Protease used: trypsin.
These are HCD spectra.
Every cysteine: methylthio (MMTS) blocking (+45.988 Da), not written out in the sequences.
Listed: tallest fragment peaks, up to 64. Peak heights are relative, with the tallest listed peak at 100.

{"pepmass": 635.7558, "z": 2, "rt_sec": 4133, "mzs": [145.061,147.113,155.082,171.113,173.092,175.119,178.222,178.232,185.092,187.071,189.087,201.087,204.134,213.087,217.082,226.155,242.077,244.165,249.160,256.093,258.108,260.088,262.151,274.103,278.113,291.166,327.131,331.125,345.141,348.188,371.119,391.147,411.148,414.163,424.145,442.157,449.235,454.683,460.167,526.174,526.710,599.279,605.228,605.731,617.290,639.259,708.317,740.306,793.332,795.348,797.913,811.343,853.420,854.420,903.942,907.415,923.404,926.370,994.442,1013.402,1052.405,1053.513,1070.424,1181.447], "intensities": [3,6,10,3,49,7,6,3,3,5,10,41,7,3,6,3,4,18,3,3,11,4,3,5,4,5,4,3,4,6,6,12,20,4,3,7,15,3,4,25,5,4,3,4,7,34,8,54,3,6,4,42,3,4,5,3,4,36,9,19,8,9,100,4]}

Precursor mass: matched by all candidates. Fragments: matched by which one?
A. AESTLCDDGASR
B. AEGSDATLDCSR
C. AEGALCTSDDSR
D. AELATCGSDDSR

Best fit: B
b and y ions with a match: 4 for A, 14 for B, 6 for C and 4 for D.

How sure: 0.99
Assignments:
ion	m/z
y1 +R	175.119
y2 +S	262.151
y3 +C	411.148
y4 +D	526.174
y5 +L	639.259
y6 +T	740.306
y7 +A	811.343
y8 +D	926.370
y9 +S	1013.402
y10 +G	1070.424
b2 +AE	201.087
b3 +G	258.108
b4 +S	345.141
b5 +D	460.167
y7-H2O	793.332
y8-H2O(2+)	454.683
y10-H2O	1052.405
y10-H2O(2+)	526.710
y11-H2O	1181.447
b4-H2O	327.131
b5-H2O	442.157
a2	173.092
internal GS	145.061
internal EG	187.071
internal GSD-H2O	242.077
internal EGS-H2O	256.093
internal GSD	260.088
internal EGS	274.103
internal GSDA	331.125